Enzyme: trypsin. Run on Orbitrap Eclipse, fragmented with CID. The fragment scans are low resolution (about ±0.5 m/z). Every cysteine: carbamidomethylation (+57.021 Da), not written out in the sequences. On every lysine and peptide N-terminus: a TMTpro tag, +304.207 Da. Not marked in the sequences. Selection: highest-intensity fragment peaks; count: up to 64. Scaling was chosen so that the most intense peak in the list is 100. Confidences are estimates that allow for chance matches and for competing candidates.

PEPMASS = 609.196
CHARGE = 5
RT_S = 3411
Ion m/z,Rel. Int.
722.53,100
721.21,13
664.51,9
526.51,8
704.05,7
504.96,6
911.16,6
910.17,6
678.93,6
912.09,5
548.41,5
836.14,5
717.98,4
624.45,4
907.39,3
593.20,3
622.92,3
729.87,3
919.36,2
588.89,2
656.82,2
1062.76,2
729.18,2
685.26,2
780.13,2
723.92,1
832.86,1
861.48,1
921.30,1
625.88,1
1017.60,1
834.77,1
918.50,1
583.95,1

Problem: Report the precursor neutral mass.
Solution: With 1.00728 as the proton mass, (m/z − 1.00728) × 5 = 3040.944 Da.

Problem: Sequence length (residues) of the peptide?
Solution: A total of 15 residues.

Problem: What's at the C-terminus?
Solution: Lysine [K].

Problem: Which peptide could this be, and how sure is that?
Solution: LSAKPAPAKVDAKPK (secure, 98%)

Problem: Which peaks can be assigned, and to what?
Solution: 504.96 [b4^2], 526.51 [y4^2], 588.89 [b6^2], 622.92 [y9^3], 678.93 [y11^3]

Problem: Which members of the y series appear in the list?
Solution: y4, y9 and y11.

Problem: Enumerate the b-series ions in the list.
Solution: b4 and b6.

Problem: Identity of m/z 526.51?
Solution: m/z 526.51, ion y4^2, the last 4 residues (AKPK), charge 2+.

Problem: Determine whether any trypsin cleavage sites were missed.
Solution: Missed cleavages: 1; C-terminal to K9.